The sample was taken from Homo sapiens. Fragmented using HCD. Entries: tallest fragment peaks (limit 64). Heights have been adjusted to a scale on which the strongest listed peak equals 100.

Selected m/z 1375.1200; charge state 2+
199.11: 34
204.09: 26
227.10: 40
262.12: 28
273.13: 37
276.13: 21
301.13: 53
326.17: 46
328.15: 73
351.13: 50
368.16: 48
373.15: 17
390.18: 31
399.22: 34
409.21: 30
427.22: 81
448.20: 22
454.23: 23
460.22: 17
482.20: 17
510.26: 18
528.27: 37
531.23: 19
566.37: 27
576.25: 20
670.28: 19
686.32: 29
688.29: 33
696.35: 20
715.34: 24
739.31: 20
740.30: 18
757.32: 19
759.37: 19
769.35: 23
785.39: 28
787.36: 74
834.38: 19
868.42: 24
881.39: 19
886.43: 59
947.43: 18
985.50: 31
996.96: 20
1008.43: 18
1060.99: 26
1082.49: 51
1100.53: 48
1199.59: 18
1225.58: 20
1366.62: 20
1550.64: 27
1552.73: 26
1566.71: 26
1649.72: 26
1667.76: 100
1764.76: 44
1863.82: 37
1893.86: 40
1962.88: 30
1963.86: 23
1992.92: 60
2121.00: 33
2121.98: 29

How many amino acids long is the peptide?
Peptide length = 23 residues.

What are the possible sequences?
TPEVTC[+57.0215]VVVDVSHEDPEVQFNWY
Estimated confidence: 99%

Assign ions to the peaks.
- 368.16: y2
- 482.20: y3
- 757.32: y5
- 1082.49: y8
- 1550.64: y12
- 1649.72: y13
- 1764.76: y14
- 1863.82: y15
- 1962.88: y16
- 199.11: b2
- 328.15: b3
- 427.22: b4
- 528.27: b5
- 688.29: b6
- 787.36: b7
- 886.43: b8
- 985.50: b9
- 1100.53: b10
- 1199.59: b11
- 1552.73: b14
- 1667.76: b15
- 834.38: b15^2
- 1893.86: b17
- 947.43: b17^2
- 1992.92: b18
- 996.96: b18^2
- 2121.00: b19
- 1060.99: b19^2
- 740.30: y5-NH3
- 409.21: b4-H2O
- 510.26: b5-H2O
- 670.28: b6-H2O
- 769.35: b7-H2O
- 868.42: b8-H2O
- 399.22: a4
- 759.37: a7
- 1366.62: parent-NH3^2
- 227.10: int. PE
- 262.12: int. FN
- 273.13: int. NW-CO
- 276.13: int. QF
- 301.13: int. NW
- 326.17: int. PEV
- 390.18: int. QFN
- 448.20: int. FNW
- 454.23: int. PEVQ
- 460.22: int. VTC[+57.0215]V
- 576.25: int. QFNW
- 686.32: int. PEVTC[+57.0215]V
- 715.34: int. PEVQFN

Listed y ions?
y2, y3, y5, y8, y12, y13, y14, y15 and y16.

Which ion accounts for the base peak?
m/z 1667.76 corresponds to b15, i.e. the first 15 residues (TPEVTCVVVDVSHED), charge 1+.